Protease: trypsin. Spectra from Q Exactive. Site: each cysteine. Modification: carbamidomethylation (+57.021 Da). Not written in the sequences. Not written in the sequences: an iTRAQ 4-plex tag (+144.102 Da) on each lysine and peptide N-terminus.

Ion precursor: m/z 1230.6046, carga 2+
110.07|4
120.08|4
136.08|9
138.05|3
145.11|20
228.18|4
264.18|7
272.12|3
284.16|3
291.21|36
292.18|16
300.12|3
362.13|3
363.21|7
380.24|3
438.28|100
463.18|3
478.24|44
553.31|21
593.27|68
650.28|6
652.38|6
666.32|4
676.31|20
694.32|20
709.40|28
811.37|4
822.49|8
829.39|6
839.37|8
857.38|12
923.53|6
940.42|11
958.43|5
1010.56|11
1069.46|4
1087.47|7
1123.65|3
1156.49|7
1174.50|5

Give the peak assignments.
291.21 -> y1 +K | 438.28 -> y2 +F | 553.31 -> y3 +D | 652.38 -> y4 +V | 709.40 -> y5 +G | 822.49 -> y6 +I | 923.53 -> y7 +T | 1010.56 -> y8 +S | 1123.65 -> y9 +I | 292.18 -> b1 +F | 363.21 -> b2 +A | 478.24 -> b3 +D | 593.27 -> b4 +D | 694.32 -> b5 +T | 857.38 -> b6 +Y | 958.43 -> b7 +T | 1087.47 -> b8 +E | 1174.50 -> b9 +S | 676.31 -> b5-H2O | 839.37 -> b6-H2O | 940.42 -> b7-H2O | 1069.46 -> b8-H2O | 1156.49 -> b9-H2O | 264.18 -> a1 | 666.32 -> a5 | 829.39 -> a6 | 272.12 -> int GVD | 120.08 -> imm F | 136.08 -> imm Y | 145.11 -> whole tag

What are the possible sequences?
#1 FADDTYTESYISTIGVDFK - almost certain

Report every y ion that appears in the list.
y1, y2, y3, y4, y5, y6, y7, y8 and y9.

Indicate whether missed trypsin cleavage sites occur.
Missed sites: 0.